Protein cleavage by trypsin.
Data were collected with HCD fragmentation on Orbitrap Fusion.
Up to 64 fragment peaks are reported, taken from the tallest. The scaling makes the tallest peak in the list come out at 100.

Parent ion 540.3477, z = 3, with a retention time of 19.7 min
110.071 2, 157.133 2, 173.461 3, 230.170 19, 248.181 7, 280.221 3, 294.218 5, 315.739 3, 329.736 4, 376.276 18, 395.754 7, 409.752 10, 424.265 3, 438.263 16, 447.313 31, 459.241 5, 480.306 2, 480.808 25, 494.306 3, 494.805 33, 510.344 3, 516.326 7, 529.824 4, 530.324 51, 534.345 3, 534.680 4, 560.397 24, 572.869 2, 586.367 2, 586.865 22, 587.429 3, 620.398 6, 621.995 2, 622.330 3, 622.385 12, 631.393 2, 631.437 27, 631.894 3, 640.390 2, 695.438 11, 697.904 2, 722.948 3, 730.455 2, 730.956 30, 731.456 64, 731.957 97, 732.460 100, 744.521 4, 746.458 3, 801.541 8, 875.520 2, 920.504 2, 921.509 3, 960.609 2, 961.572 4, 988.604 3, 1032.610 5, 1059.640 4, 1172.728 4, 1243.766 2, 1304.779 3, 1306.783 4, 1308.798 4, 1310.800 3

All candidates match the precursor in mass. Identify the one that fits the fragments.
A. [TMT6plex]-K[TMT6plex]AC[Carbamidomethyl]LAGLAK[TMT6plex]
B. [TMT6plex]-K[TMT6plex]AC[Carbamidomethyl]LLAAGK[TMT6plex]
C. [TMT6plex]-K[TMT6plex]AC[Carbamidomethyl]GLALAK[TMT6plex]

C ([TMT6plex]-K[TMT6plex]AC[Carbamidomethyl]GLALAK[TMT6plex]).

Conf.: 99%
What each peak is: tag ion 230.17, b(1)^2 294.22, b(2)^2 329.74, y(1) 376.28, b(3)^2 409.75, b(4)^2 438.26, y(2) 447.31, b(5)^2 494.81, b(6)^2 530.32, precursor-H2O^3 534.35, precursor-H2O^3 M+1 534.68, y(3) 560.40, b(7)^2 586.87, b(1) 587.43, b(8)^2 622.39, y(4) 631.44, y(5) 744.52, y(6) 801.54, b(4) 875.52, a(5) 960.61, y(7) 961.57, b(5) 988.60, y(8) 1032.61, b(6) 1059.64, b(7) 1172.73, b(8) 1243.77